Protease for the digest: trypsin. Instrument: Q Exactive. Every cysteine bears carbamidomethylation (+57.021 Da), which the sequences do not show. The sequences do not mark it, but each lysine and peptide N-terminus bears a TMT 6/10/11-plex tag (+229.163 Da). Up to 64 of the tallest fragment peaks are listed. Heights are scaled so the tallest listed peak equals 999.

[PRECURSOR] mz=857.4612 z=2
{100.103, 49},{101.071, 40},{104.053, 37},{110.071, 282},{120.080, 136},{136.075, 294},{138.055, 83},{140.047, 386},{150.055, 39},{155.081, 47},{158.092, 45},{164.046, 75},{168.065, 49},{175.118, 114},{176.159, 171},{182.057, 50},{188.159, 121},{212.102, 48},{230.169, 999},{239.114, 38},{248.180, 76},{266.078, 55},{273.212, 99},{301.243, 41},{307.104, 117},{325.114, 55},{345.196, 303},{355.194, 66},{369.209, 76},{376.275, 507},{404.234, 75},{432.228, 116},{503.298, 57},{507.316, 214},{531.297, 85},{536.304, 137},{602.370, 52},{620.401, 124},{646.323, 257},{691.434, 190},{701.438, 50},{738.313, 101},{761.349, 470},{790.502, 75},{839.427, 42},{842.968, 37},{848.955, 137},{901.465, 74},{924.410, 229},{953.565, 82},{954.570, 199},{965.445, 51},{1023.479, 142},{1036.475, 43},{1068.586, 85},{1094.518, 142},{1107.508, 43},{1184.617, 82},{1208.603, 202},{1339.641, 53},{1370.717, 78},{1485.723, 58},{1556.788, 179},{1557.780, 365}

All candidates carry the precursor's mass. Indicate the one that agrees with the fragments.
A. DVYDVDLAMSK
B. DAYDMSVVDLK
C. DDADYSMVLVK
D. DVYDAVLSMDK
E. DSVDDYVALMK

Option E. Matched b and y fragment ions: 2 for A, 2 for B, 2 for C, 2 for D and 15 for E.

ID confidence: 0.99
Fragment ions:
y1 376.28
y2 507.32
y3 620.40
y4 691.43
y5 790.50
y6 953.57
y7 1068.59
b1 345.20
b2 432.23
b3 531.30
b4 646.32
b5 761.35
b6 924.41
b7 1023.48
b8 1094.52
a2 404.23
a3 503.30
immonium M 104.05
immonium Y 136.08
intact tag 230.17